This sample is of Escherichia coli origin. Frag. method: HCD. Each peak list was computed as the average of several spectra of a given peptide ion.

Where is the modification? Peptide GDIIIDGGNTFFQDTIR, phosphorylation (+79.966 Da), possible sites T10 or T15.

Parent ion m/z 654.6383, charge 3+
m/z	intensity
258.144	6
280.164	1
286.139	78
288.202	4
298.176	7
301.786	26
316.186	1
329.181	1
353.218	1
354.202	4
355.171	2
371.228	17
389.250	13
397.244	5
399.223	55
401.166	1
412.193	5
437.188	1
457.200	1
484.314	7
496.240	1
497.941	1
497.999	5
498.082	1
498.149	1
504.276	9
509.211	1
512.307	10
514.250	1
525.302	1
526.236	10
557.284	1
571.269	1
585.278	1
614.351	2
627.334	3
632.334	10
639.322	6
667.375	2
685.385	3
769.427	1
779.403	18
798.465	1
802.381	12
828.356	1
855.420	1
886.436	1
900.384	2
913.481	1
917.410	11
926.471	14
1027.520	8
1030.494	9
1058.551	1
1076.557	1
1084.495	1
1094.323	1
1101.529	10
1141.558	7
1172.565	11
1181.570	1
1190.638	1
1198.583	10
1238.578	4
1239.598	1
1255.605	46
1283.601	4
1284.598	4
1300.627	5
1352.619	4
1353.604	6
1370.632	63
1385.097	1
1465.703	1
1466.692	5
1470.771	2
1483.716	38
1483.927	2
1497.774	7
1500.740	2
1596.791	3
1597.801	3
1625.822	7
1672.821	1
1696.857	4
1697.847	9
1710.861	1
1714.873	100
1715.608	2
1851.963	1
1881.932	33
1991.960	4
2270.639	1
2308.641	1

A fit to y_3 at 389.250, y_6 at 779.403 and y_7 at 926.471 is obtained with T10 and not with T15. The site is T10, and the peptide is written GDIIIDGGNT[+79.9663]FFQDTIR.

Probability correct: 0.99
Fragment assignments: 288.20 = y_2 +IR | 389.25 = y_3 +T | 504.28 = y_4 +D | 632.33 = y_5 +Q | 779.40 = y_6 +F | 926.47 = y_7 +F | 286.14 = b_3 +GDI | 399.22 = b_4 +I | 512.31 = b_5 +I | 627.33 = b_6 +D | 855.42 = b_9 +GGN | 1352.62 = y_12-H3PO4 | 1465.70 = y_13-H3PO4 | 258.14 = a_3 | 371.23 = a_4 | 484.31 = a_5 | 1353.60 = y_12-H3PO4 iso1